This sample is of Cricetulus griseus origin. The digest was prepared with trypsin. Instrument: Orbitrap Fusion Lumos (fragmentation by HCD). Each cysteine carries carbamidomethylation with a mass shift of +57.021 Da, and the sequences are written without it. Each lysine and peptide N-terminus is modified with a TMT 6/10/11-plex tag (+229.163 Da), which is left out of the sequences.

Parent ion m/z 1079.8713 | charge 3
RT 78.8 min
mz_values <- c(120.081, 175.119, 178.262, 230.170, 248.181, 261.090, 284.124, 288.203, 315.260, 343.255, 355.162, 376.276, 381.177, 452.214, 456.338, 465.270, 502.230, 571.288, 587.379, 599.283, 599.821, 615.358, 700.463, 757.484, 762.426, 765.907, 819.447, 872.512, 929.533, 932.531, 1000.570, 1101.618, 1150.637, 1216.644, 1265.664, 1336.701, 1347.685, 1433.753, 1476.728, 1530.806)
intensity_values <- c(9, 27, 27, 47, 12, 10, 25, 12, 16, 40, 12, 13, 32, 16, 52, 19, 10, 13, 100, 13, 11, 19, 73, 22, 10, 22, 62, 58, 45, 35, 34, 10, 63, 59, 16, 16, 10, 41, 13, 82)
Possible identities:
1) IIMIGDGATDMEACPPADAFIGFGGNVIR 99%
Theoretical neutral mass: 3236.5871 Da
Labelled peaks: 120.08 -> Imm-F, 175.12 -> y1, 230.17 -> intact tag, 261.09 -> int(ME), 284.12 -> int(PAD), 288.20 -> y2, 315.26 -> a1, 343.26 -> b1, 355.16 -> int(PADA), 381.18 -> int(PPAD), 452.21 -> int(PPADA), 456.34 -> b2, 502.23 -> int(PADAF), 587.38 -> b3, 599.28 -> int(PPADAF), 615.36 -> y6, 700.46 -> b4, 757.48 -> b5, 762.43 -> y7, 765.91 -> y15²⁺, 819.45 -> y8, 872.51 -> b6, 929.53 -> b7, 932.53 -> y9, 1000.57 -> b8, 1101.62 -> b9, 1150.64 -> y11, 1216.64 -> b10, 1265.66 -> y12, 1336.70 -> y13, 1347.69 -> b11, 1433.75 -> y14, 1476.73 -> b12, 1530.81 -> y15